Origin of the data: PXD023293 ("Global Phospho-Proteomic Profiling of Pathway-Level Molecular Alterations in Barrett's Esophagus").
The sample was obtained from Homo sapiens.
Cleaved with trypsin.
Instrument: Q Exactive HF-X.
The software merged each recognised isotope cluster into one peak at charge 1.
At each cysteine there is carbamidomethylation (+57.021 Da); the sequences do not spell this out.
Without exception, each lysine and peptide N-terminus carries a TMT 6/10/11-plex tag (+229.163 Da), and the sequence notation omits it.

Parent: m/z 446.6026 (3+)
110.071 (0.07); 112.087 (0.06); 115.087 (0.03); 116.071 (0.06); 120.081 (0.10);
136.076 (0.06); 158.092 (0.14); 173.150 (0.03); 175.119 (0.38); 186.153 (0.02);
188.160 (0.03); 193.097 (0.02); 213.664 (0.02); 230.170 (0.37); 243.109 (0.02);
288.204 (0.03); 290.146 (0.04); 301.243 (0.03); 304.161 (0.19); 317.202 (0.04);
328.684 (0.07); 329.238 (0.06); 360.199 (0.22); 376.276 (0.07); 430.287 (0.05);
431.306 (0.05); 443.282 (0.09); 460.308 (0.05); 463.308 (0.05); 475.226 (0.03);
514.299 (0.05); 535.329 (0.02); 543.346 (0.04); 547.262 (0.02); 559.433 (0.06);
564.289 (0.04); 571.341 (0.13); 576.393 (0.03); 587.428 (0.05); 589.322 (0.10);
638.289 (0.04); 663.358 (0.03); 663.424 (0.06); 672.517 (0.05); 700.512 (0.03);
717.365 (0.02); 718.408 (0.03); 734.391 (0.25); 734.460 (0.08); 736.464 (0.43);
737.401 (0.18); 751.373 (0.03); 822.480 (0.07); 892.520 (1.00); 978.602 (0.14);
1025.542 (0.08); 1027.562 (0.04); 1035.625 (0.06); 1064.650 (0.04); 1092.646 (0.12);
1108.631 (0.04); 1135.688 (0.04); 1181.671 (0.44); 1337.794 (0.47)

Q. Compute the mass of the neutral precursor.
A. It is 1336.786 Da, since (m/z − 1.00728) × 3 gives that value.

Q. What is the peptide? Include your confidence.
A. KIYDGGAR (prob. 0.99)

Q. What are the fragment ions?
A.
- R-NH3 immonium, 112.09
- Y immonium, 136.08
- y_1-NH3, 158.09
- y_1, 175.12
- intact tag, 230.17
- y_4, 360.20
- y_5, 475.23
- a_1, 559.43
- b_1, 587.43
- y_6, 638.29
- a_2, 672.52
- b_2, 700.51
- y_7, 751.37
- b_4, 978.60
- b_5, 1035.63
- a_6, 1064.65
- b_6, 1092.65
- precursor, 1337.79

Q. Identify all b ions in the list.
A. b1, b2, b4, b5 and b6.